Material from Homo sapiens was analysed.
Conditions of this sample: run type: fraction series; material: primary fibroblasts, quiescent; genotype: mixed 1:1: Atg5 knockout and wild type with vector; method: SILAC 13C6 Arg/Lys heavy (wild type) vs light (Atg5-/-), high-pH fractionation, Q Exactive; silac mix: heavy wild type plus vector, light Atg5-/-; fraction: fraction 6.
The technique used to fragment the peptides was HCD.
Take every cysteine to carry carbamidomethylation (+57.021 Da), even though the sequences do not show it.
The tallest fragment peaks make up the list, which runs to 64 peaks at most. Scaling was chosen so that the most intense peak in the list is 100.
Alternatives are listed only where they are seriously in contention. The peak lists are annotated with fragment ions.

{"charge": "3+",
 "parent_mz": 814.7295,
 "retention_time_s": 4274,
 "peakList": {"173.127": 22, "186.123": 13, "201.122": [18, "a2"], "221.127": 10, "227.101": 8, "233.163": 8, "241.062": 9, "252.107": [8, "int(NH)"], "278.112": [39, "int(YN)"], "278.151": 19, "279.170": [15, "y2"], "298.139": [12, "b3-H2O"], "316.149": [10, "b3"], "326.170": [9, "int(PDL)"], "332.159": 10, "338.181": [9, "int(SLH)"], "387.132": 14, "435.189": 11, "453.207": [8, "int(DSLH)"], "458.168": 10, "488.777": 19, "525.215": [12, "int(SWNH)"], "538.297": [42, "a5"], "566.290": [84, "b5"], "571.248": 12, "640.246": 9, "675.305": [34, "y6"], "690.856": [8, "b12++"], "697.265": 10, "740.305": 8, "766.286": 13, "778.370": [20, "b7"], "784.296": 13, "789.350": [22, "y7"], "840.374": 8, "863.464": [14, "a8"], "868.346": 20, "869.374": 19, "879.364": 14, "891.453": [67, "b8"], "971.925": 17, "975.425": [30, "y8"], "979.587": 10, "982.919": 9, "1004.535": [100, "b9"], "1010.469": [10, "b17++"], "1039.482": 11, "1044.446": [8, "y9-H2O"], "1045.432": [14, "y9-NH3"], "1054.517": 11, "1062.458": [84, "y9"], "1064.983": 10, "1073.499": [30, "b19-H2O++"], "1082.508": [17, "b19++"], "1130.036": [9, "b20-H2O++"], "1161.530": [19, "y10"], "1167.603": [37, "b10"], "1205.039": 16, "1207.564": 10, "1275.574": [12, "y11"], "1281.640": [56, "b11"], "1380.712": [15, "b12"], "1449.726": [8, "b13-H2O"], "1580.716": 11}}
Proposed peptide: LDSLHPDLIYNVSWNHN(deam)GSLF, 0.98
Calculated monoisotopic mass: 2441.1652 Da
Mass error: +0.6 ppm
Matched intensity: 70%
Bonds covered: 13 of 20
Species: Homo sapiens
Neutral mass: 2441.167 Da